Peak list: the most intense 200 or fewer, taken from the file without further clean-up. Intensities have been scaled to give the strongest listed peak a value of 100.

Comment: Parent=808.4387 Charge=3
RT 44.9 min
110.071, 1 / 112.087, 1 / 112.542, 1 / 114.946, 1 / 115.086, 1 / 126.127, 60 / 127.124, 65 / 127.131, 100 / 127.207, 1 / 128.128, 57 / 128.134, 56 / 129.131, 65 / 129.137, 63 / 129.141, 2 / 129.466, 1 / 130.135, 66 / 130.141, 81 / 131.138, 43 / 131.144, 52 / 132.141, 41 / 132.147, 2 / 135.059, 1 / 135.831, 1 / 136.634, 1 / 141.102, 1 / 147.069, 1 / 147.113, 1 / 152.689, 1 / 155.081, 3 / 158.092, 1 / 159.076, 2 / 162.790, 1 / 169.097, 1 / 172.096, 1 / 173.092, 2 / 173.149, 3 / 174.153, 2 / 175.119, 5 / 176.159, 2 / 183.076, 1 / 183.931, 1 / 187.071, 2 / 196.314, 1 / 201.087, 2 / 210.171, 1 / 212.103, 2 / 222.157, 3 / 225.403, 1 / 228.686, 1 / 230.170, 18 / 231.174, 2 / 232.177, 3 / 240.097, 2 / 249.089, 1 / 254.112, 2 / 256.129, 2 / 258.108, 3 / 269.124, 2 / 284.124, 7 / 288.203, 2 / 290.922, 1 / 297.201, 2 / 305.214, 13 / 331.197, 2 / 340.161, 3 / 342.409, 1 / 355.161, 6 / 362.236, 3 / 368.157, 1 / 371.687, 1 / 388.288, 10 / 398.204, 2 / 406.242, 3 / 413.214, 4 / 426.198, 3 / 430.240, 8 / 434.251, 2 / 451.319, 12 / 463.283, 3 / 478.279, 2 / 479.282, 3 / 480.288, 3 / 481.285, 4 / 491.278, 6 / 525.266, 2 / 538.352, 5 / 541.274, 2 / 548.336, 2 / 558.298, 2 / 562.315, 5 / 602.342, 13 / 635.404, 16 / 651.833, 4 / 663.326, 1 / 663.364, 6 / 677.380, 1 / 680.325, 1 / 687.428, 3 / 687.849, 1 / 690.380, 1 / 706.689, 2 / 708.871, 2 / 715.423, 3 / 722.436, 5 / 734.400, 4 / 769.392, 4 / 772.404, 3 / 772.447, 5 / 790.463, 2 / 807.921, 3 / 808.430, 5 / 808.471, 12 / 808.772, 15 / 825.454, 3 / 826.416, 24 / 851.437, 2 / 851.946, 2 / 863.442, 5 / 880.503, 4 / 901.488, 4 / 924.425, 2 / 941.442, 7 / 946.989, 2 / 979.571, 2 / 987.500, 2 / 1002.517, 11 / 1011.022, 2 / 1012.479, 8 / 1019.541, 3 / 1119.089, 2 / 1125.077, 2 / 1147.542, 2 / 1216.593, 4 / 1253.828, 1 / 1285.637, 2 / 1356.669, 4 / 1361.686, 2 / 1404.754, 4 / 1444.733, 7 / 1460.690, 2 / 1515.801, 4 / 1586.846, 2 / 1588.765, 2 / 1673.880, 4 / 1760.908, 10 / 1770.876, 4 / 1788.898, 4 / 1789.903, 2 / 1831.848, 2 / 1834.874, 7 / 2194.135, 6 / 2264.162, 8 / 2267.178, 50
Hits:
#1 [TMTpro]-GEATAERPGEAAVASSPSK[TMTpro] | 99%
Molecular formula: C90[13C]14H173N25[15N]4O36 | Monoisotopic mass: 2422.2949 Da | Mass error: -0.3 ppm | Matched intensity: 72% | Neutral mass: 2422.294 Da | Order not fixed by the main ion series: P8-E10, A14-S15
Ions assigned:
- 112.087: R-NH3 immonium
- 126.127: reporter
- 127.124: reporter
- 127.131: reporter
- 128.128: reporter
- 128.134: reporter
- 129.131: reporter
- 129.137: reporter
- 129.141: reporter
- 130.135: reporter
- 130.141: reporter
- 131.138: reporter
- 131.144: reporter
- 132.141: reporter
- 132.147: reporter
- 240.097: internal GEA-H2O
- 258.108: internal GEA
- 284.124: internal PGE
- 305.214: tag ion
- 355.161: internal PGEA
- 362.236: b1
- 426.198: internal PGEAA
- 451.319: y1
- 463.283: a2
- 481.285: y7-H2O^2+
- 491.278: b2
- 525.266: internal PGEAAV
- 538.352: y2
- 562.315: b3
- 635.404: y3
- 651.833: b10^2+
- 663.364: b4
- 722.436: y4
- 734.400: b5
- 772.404: b13^2+
- 851.437: b15^2+
- 851.946: b15^2+ 13C
- 863.442: b6
- 880.503: y6
- 979.571: y7
- 1002.517: b7-NH3
- 1019.541: b7
- 1285.637: b10-NH3
- 1356.669: b11-NH3
- 1404.754: y12
- 1444.733: b12
- 1760.908: a16
- 1788.898: b16
- 1789.903: b16 13C

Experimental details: The origin of the sample is Mus musculus. Cell lysis in SDS/TEAB, S-trap trypsin digestion, TMTpro labelling, basic pH fractionation into 12 concatenated fractions; part analysed as total proteome, rest Fe-NTA phosphopeptide enriched; nanoLC C18 120 min gradient, Orbitrap Eclipse DDA. Conditions of this sample: material: chondrocytes; extract: total protein (unenriched); fraction: 07. The proteins underwent trypsin digestion.